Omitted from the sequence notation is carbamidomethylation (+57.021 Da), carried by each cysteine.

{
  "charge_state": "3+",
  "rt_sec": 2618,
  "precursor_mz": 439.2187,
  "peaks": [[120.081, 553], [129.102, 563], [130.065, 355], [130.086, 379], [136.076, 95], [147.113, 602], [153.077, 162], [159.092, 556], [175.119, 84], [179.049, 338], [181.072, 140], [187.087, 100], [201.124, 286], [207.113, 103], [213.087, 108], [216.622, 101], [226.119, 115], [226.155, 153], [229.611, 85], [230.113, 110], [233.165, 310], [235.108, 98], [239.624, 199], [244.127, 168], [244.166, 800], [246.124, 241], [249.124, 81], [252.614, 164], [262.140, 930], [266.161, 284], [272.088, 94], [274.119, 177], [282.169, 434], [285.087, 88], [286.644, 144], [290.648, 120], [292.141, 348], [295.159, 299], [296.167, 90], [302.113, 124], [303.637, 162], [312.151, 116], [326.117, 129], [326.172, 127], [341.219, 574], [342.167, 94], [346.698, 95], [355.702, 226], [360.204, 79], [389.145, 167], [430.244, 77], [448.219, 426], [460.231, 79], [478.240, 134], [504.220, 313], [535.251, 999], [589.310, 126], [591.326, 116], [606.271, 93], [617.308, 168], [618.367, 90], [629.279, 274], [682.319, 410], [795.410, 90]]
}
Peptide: (carb)-HKPDLFSWDK
Posterior probability: 99%
Modified residues: carbamylation on the N-terminus; Elemental formula: C61H86N16O17; Bond coverage: 7 of 9; Protein's organism: Homo sapiens
Peak labels:
* 120.081 = imm. F
* 129.102 = y1-H2O+
* 130.086 = y1-NH3+
* 147.113 = y1+
* 153.077 = a1+
* 159.092 = imm. W
* 181.072 = b1+
* 207.113 = internal FS-CO
* 213.087 = internal PD
* 226.155 = internal KP
* 235.108 = internal FS
* 244.127 = y2-H2O+
* 246.124 = internal SW-CO
* 252.614 = b4-NH3++
* 262.140 = y2+
* 274.119 = internal SW
* 292.141 = b2-NH3+
* 302.113 = internal WD
* 326.172 = internal PDL
* 389.145 = internal SWD
* 448.219 = y3+
* 504.220 = b4-NH3+
* 535.251 = y4+
* 617.308 = b5-NH3+
* 682.319 = y5+
* 795.410 = y6+

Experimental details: The sample is from Homo sapiens. Conditions of this sample: clinical group: histologically normal; time: adult; material: monocytes; extract: basic reversed-phase peptide fractionation; method: basic reversed-phase fractionation, LTQ Orbitrap Elite; fraction: 15. Enzyme: trypsin. The spectra were recorded with HCD fragmentation.